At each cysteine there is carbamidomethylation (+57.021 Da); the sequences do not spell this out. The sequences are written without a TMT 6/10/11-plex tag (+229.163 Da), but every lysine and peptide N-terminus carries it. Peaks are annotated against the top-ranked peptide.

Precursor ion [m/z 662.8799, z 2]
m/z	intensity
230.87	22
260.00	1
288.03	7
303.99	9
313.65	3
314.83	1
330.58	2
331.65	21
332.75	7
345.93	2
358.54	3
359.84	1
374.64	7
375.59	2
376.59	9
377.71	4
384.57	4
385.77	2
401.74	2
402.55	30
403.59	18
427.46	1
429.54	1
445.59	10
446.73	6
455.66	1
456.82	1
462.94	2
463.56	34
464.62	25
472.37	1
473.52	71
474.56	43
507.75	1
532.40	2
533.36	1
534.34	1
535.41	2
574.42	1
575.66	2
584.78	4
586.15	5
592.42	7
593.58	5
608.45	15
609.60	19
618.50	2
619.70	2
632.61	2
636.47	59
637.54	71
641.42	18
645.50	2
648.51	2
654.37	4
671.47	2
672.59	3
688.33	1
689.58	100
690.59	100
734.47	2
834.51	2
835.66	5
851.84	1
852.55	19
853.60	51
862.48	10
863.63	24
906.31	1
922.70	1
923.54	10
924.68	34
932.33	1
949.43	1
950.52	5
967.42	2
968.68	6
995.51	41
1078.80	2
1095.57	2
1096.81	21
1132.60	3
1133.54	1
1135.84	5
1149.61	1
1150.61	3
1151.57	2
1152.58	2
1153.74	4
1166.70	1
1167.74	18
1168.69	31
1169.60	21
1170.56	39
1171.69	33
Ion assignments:
  376.59 y1
  463.56 y2
  592.42 y3
  689.58 y4
  852.55 y5
  923.54 y6
  331.65 b1
  402.55 b2
  473.52 b3
  636.47 b4
  862.48 b6
  358.54 y1-H2O
  672.59 y4-NH3
  835.66 y5-NH3
  384.57 b2-H2O
  374.64 a2
  445.59 a3 or y2-H2O
Leading candidate: TAAYPESK
Assignment confidence: very strong
Molecular formula: C54[13C]8H99N11[15N]2O18 | Monoisotopic mass: 1323.7440 Da | Mass error: +0.9 ppm | Bonds covered: 7 of 7 | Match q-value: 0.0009 | Organism: Homo sapiens

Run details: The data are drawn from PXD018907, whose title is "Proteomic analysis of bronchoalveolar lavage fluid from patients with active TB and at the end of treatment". Source species: Homo sapiens. Exploratory study of the host proteome in bronchoalveolar lavage fluid supernatant from tuberculosis patients, comparing active pretreatment TB cases with clinically cured patients at the end of standard 6-month therapy (one of whom later relapsed). All ten patient samples were multiplexed in a single TMT 10-plex set and fractionated into 10 fractions before LC-MS. Experimental condition: material: bronchoalveolar lavage fluid supernatant; mixed groups: active TB pretreatment and end of treatment in one TMT set; extract: albumin and IgG depleted, C18 StageTip fractionated peptides; fraction: fraction 3. Digestion of the proteins employed trypsin. Acquired on Orbitrap Fusion Lumos with CID. Fragments were measured at unit resolution, so match them within 0.5 m/z.